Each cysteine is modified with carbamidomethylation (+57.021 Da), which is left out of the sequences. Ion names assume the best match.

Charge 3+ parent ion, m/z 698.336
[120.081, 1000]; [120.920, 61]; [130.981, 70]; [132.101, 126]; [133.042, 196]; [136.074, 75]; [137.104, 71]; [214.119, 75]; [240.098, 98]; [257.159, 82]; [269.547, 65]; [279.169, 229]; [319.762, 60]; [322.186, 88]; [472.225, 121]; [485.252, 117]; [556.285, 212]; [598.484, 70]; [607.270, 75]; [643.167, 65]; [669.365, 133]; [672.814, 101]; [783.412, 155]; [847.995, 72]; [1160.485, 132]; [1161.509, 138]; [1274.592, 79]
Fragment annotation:
- 132.101: y1
- 279.169: y2
- 322.186: b3
- 485.252: b4
- 556.285: b5
- 669.365: b6
- 783.412: b7
- 472.225: b8^2
- 1160.485: b10
- 672.814: b12^2
- 214.119: int(GGV)
- 120.081: imm. F
- 133.042: imm. C(cam)
- 136.074: imm. Y
Candidate: AIHYALNCCGLAGGVEQFI
ID confidence: almost certain
Other possibilities: n/a
Formula: C92H141N25O27S2; Calculated mass: 2091.9870 Da; Source protein: CD9 antigen (CD9, P21926); Residues: 145-163; Taxon: Homo sapiens; Neutral mass: 2091.986 Da; Order not shown by the fragments: A1-H3, C9-G10, L11-A12, G13-Q17

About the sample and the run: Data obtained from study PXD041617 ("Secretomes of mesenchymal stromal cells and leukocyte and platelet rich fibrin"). Organism(s): Homo sapiens. Conditioned media (48 h supplement-free culture or L-PRF), 3 kDa ultrafiltration, BCA assay, 10 µg protein trypsin digested; 0.5 µg peptides on Ultimate 3000 nano-LC with Orbitrap Exploris 480, label-free quantitation. Recorded for this sample: material: L-PRF conditioned medium; extract: conditioned medium, 3 kDa ultrafiltration. The proteins underwent trypsin digestion. Method used for fragmentation: HCD.